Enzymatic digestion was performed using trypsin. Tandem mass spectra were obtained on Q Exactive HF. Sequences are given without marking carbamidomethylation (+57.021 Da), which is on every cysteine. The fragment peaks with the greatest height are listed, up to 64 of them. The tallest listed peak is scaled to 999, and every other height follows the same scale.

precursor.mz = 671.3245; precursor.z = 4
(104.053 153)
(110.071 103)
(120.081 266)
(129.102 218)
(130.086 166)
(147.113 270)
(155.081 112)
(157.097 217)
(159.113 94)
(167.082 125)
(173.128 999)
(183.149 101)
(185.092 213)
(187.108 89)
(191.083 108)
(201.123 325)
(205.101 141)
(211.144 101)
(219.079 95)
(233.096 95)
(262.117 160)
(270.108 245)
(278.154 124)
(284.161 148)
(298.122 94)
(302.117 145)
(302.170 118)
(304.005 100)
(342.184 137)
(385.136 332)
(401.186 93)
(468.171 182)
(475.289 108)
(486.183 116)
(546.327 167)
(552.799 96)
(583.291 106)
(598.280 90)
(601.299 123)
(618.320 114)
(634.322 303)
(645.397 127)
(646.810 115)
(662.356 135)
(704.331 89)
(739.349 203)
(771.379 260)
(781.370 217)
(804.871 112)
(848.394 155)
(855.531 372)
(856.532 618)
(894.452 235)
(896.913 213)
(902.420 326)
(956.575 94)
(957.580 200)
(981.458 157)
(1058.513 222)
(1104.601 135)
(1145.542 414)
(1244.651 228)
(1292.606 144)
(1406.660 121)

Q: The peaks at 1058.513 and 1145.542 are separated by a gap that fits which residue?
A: The step is 87.029; serine (S) has residue mass 87.032 and matches it.

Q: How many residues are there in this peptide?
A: Number of residues: 26.

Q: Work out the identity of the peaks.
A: 147.113 (y1) | 278.154 (y2) | 634.322 (y6) | 771.379 (y7) | 902.420 (y8) | 1058.513 (y10) | 1145.542 (y11) | 1292.606 (y12) | 646.810 (y12++) | 1406.660 (y13) | 739.349 (y14++) | 804.871 (y15++) | 848.394 (y16++) | 896.913 (y17++) | 598.280 (y17+++) | 201.123 (b2) | 302.170 (b3) | 129.102 (y1-H2O) | 130.086 (y1-NH3) | 284.161 (b3-H2O) | 601.299 (b6-H2O) | 173.128 (a2) | 157.097 (GV internal) | 159.113 (SV-CO internal) | 167.082 (SP-H2O internal) | 185.092 (SP internal) | 187.108 (SV internal) | 191.083 (MS-CO internal) | 205.101 (TM-CO internal) | 219.079 (MS internal) | 233.096 (TM internal) | 262.117 (NF internal) | 104.053 (immonium M) | 110.071 (immonium H) | 120.081 (immonium F)

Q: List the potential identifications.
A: SLTMSVLASPSMANFSGVMHGGELMK (confidence 0.99)

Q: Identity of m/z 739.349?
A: m/z 739.349 is labelled y14++, which refers to the last 14 residues (ANFSGVMHGGELMK), charge 2+.

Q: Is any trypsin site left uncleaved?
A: No missed sites.

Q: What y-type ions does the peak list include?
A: y1, y2, y6, y7, y8, y10, y11, y12, y13, y14, y15, y16 and y17.